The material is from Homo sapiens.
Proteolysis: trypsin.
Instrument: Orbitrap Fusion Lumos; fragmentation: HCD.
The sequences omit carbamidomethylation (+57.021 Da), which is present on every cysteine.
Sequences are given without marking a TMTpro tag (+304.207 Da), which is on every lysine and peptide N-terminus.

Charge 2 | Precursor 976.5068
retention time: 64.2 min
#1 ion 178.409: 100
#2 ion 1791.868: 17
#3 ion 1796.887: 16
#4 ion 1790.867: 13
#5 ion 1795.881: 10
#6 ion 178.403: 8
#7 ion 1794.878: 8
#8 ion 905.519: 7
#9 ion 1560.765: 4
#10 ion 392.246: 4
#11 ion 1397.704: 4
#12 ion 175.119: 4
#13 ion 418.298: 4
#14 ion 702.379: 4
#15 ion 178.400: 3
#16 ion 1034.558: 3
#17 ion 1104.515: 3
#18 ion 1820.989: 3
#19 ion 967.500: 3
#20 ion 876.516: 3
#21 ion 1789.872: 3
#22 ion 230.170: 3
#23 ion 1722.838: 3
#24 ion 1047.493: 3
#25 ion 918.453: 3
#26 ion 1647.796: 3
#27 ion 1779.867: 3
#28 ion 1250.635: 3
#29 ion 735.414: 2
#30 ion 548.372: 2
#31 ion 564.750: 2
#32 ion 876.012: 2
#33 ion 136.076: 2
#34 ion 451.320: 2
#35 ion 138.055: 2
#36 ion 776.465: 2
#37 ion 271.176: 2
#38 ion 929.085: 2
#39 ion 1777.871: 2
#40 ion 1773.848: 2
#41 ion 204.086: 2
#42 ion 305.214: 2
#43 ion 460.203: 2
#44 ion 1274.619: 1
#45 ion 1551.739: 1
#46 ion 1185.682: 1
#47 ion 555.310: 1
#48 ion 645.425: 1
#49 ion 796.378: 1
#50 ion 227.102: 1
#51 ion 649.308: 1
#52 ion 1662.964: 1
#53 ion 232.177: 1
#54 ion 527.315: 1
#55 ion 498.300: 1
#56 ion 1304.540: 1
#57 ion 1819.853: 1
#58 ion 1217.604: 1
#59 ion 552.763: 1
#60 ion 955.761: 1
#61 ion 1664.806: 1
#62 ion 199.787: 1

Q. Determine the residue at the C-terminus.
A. R (arginine).

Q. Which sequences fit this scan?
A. SYFSEEGIGYNIIR (confidence 0.99)

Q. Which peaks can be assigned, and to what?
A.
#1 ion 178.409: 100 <?>
#2 ion 1791.868: 17 <?>
#3 ion 1796.887: 16 <?>
#4 ion 1790.867: 13 <?>
#5 ion 1795.881: 10 <?>
#6 ion 178.403: 8 <?>
#7 ion 1794.878: 8 <?>
#8 ion 905.519: 7 <y8>
#9 ion 1560.765: 4 <y13>
#10 ion 392.246: 4 <b1>
#11 ion 1397.704: 4 <y12>
#12 ion 175.119: 4 <y1>
#13 ion 418.298: 4 <?>
#14 ion 702.379: 4 <b3>
#15 ion 178.400: 3 <?>
#16 ion 1034.558: 3 <y9>
#17 ion 1104.515: 3 <b7>
#18 ion 1820.989: 3 <?>
#19 ion 967.500: 3 <parent-H2O^2+>
#20 ion 876.516: 3 <?>
#21 ion 1789.872: 3 <?>
#22 ion 230.170: 3 <?>
#23 ion 1722.838: 3 <?>
#24 ion 1047.493: 3 <b6>
#25 ion 918.453: 3 <b5>
#26 ion 1647.796: 3 <b12-NH3>
#27 ion 1779.867: 3 <?>
#28 ion 1250.635: 3 <y11>
#29 ion 735.414: 2 <y6>
#30 ion 548.372: 2 <?>
#31 ion 564.750: 2 <?>
#32 ion 876.012: 2 <?>
#33 ion 136.076: 2 <imm. Y>
#34 ion 451.320: 2 <?>
#35 ion 138.055: 2 <?>
#36 ion 776.465: 2 <?>
#37 ion 271.176: 2 <y2-NH3>
#38 ion 929.085: 2 <?>
#39 ion 1777.871: 2 <?>
#40 ion 1773.848: 2 <?>
#41 ion 204.086: 2 <?>
#42 ion 305.214: 2 <tag ion>
#43 ion 460.203: 2 <?>
#44 ion 1274.619: 1 <b9>
#45 ion 1551.739: 1 <b11>
#46 ion 1185.682: 1 <?>
#47 ion 555.310: 1 <b2>
#48 ion 645.425: 1 <?>
#49 ion 796.378: 1 <?>
#50 ion 227.102: 1 <?>
#51 ion 649.308: 1 <?>
#52 ion 1662.964: 1 <?>
#53 ion 232.177: 1 <?>
#54 ion 527.315: 1 <a2>
#55 ion 498.300: 1 <y4-NH3>
#56 ion 1304.540: 1 <?>
#57 ion 1819.853: 1 <?>
#58 ion 1217.604: 1 <b8>
#59 ion 552.763: 1 <?>
#60 ion 955.761: 1 <?>
#61 ion 1664.806: 1 <b12>
#62 ion 199.787: 1 <?>